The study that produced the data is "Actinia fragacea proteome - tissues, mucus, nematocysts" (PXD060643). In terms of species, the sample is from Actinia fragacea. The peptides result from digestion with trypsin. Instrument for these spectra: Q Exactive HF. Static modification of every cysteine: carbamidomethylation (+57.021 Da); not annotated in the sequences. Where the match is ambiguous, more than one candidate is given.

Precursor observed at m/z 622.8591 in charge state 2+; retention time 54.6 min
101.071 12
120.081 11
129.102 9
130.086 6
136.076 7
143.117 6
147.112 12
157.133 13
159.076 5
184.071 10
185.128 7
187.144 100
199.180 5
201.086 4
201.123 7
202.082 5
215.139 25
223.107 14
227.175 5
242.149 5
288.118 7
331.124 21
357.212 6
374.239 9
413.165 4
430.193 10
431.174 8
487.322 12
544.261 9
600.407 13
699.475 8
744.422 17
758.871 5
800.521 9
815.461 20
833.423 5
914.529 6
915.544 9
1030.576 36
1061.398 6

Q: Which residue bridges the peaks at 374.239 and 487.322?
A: Difference 113.083, in line with leucine or isoleucine (L/I) (residue mass 113.084).

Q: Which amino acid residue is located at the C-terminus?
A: Lysine [K].

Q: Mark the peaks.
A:
147.112	y1
374.239	y3
487.322	y4
600.407	y5
699.475	y6
800.521	y7
915.544	y8
1030.576	y9
215.139	b2
129.102	y1-H2O
130.086	y1-NH3
357.212	y3-NH3
187.144	a2
199.180	internal-IL-CO
201.123	internal-TV
227.175	internal-IL
242.149	internal-LQ
431.174	internal-DDTV
101.071	immonium Q

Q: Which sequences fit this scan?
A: TLDDTVILQVK
Estimated confidence: 99%
Competing matches: nothing close